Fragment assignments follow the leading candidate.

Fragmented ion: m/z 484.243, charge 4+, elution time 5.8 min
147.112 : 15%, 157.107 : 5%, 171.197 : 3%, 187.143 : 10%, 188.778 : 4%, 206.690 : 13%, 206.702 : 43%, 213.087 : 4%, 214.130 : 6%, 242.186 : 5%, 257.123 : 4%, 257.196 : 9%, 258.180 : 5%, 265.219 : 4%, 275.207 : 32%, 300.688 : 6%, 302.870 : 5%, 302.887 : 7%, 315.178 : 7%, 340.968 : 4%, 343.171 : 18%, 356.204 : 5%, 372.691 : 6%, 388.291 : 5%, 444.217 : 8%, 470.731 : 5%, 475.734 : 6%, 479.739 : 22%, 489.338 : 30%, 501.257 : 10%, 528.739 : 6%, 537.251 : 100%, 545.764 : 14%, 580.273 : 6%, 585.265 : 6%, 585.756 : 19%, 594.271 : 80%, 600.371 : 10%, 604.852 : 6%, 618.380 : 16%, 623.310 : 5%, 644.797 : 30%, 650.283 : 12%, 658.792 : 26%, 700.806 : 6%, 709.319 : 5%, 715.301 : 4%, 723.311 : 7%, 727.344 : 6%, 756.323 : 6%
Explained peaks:
mz,ion
147.112,y1 +K
275.207,y2 +K
388.291,y3 +I
489.338,y4 +T
618.380,y5 +E
214.130,b2 +RG
343.171,b3 +E
444.217,b4 +T
372.691,b7^2 +SGR
479.739,b9^2 +VD
537.251,b10^2 +D
594.271,b11^2 +N
658.792,b12^2 +E
723.311,b13^2 +E
257.196,y2-H2O
258.180,y2-NH3
600.371,y5-H2O
300.688,y5-H2O^2
257.123,b5-H2O^2
727.344,b7-NH3
470.731,b9-H2O^2
528.739,b10-NH3^2
585.265,b11-H2O^2
585.756,b11-NH3^2
650.283,b12-NH3^2
315.178,a3
242.186,internal IK
Proposed peptides:
1. RGETSGRVDDNEETIKK [0.99]
Modifications: none
Chemical formula: C77H132N26O32
Calculated mass: 1932.9501 Da
Intensity explained: 70%
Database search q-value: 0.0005
Source protein: Adenylate kinase isoenzyme 1 (Ak1, Q9R0Y5)
Location: 132-148
Protein's organism: Mus musculus
Observed mass: 1932.943 Da

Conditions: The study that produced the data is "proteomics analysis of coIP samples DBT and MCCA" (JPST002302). Species of origin: Mus musculus. Recorded for this sample: treatment: anti-DBT antibody pull-down. Proteins were proteolysed with trypsin. Measured on Q Exactive (HCD).